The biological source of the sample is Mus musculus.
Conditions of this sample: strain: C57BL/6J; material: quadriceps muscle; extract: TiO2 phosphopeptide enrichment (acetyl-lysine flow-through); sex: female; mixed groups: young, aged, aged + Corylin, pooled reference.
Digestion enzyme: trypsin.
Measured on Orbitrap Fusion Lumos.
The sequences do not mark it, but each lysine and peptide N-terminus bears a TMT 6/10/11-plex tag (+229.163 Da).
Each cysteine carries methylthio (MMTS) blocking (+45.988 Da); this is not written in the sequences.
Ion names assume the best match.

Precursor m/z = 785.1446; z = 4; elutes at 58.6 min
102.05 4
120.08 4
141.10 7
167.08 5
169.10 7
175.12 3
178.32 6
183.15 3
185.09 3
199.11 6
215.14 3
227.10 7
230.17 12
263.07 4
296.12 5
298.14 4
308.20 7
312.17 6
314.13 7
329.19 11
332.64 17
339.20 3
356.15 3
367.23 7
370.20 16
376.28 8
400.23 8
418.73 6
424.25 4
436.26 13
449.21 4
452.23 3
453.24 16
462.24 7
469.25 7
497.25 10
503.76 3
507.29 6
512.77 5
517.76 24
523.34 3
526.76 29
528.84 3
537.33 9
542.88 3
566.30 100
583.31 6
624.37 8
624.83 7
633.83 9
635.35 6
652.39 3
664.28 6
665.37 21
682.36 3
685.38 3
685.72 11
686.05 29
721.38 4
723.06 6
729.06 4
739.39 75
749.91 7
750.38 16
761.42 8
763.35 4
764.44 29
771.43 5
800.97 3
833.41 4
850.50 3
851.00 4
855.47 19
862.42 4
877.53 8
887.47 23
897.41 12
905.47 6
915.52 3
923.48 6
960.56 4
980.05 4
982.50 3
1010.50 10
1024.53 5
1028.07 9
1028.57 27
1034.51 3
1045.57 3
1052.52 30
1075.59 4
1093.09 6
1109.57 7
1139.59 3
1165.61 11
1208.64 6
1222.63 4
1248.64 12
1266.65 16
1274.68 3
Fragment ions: 175.12: y1 +R, 329.19: y3 +PG, 400.23: y4 +A, 664.28: y6 +PS[Phospho], 332.64: y6++, 763.35: y7 +V, 862.42: y8 +V, 367.23: b1 +H, 424.25: b2 +G, 537.33: b3 +L, 624.37: b4 +S, 739.39: b5 +D, 370.20: b5++, 418.73: b6++ +P, 923.48: b7 +S, 462.24: b7++, 1052.52: b8 +E, 526.76: b8++, 1165.61: b9 +I, 583.31: b9++, 1266.65: b10 +T, 633.83: b10++, 682.36: b11++ +P, 312.17: y3-NH3, 469.25: y5-H3PO4, 566.30: y6-H3PO4, 665.37: y7-H3PO4, 764.44: y8-H3PO4, 877.53: y9-H3PO4, 1139.59: y11-H3PO4, 887.47: y17-H3PO4++, 721.38: b5-H2O, 905.47: b7-H2O, 453.24: b7-H2O++, 1034.51: b8-H2O, 517.76: b8-H2O++, 1248.64: b10-H2O, 624.83: b10-H2O++, 1024.53: a8, 141.10: int. AP-CO, 167.08: int. PS-H2O, 169.10: int. AP, 185.09: int. PS, 199.11: int. TP, 215.14: int. IT, 263.07: int. DM[Oxidation], 296.12: int. PSE-H2O, 308.20: int. PPI, 314.13: int. PSE, 339.20: int. PIQ, 436.26: int. PPIQ, 507.29: int. PPIQA, 635.35: int. PPIQAQ, 102.05: imm E, 230.17: whole tag
Best candidate: HGLSDPSEITPPIQAQDM[Oxidation]IVVPS[Phospho]APGR [very high]
PTMs: oxidation on M18 and phosphorylation on S23 | Chemical formula: C130[13C]4H219N35[15N]O46PS | Calculated mass: 3136.5467 Da | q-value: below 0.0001 | Source protein: Myomesin 2 (Myom2, Q14BI5) | Organism: Mus musculus | Precursor neutral mass: 3136.549 Da | Residues whose order the peaks leave open: P12-I19, P22-S23, P25-G26